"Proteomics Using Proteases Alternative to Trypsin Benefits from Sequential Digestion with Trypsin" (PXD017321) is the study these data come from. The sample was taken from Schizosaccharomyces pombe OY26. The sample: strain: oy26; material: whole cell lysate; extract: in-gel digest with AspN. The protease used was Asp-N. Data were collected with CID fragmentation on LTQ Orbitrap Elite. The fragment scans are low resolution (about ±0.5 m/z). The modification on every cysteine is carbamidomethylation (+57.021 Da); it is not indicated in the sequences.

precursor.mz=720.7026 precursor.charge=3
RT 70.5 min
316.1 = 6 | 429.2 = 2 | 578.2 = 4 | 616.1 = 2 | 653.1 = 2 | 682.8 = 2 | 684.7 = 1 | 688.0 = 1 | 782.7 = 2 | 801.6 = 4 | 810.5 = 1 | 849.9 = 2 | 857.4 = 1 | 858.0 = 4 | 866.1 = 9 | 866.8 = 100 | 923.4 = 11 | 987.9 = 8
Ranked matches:
- DAEIPAINSWKKDSSNSGKL (60%)
Neutral mass: 2159.086 Da
Peaks accounted for: 866.8 is y(16)^2 | 923.4 is y(17)^2 | 987.9 is y(18)^2 | 316.1 is b(3) | 578.2 is y(16)^3 | 782.7 is y(14)^2 | 429.2 is b(4)